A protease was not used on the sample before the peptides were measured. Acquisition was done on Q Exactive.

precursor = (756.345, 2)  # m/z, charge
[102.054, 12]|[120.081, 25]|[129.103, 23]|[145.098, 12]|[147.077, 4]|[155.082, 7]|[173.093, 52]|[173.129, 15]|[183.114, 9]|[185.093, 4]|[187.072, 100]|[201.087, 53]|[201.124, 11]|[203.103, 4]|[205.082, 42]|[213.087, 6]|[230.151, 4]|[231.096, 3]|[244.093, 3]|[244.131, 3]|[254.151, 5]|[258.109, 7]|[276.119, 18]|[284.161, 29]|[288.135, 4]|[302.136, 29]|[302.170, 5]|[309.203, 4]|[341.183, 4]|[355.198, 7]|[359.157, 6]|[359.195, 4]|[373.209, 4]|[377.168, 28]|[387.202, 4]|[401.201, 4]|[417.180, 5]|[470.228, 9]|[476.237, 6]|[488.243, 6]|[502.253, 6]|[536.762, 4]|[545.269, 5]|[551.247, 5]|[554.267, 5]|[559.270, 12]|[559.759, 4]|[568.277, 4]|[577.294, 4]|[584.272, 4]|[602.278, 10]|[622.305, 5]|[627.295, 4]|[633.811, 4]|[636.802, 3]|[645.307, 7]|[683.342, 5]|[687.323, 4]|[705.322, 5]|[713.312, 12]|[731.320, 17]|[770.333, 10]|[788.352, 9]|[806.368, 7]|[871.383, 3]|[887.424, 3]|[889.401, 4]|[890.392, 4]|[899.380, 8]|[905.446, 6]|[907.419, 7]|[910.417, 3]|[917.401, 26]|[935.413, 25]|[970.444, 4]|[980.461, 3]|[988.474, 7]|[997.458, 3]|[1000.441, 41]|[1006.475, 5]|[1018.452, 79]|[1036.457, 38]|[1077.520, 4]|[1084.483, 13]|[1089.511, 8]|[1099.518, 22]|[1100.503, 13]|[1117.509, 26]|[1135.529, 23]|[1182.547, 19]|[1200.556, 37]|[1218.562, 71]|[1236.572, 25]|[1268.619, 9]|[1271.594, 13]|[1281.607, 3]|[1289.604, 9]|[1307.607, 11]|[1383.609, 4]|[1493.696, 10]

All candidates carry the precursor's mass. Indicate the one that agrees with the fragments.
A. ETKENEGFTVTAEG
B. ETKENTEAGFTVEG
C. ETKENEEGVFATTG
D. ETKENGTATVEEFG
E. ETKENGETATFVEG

A: ETKENEGFTVTAEG.

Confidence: 0.99
Assigned peaks:
102.054,a1
120.081,Imm-F
145.098,internal-TA-CO
155.082,internal-TA-H2O
173.093,internal-TA
173.129,internal-TV-CO
183.114,internal-TV-H2O
187.072,y2-H2O
201.087,internal-AE
201.124,internal-TV
203.103,a2
205.082,y2
213.087,b2-H2O
230.151,internal-TK
231.096,b2
244.093,internal-EN
258.109,y3-H2O
276.119,y3
284.161,internal-TVT-H2O
302.136,internal-TAE
302.170,internal-TVT
341.183,b3-H2O
359.157,y4-H2O
359.195,b3
373.209,internal-TVTA
377.168,y4
401.201,internal-VTAE
470.228,b4-H2O
476.237,y5
488.243,b4
559.270,y6-H2O
559.759,b10-NH3++
568.277,b10++
577.294,y6
584.272,b5-H2O
602.278,b5
645.307,b12-H2O++
713.312,b6-H2O
731.320,b6
770.333,b7-H2O
788.352,b7
907.419,a8
910.417,y9
917.401,b8-H2O
935.413,b8
1018.452,b9-H2O
1036.457,b9
1117.509,b10-H2O
1135.529,b10
1218.562,b11-H2O
1236.572,b11
1281.607,y12
1289.604,b12-H2O
1307.607,b12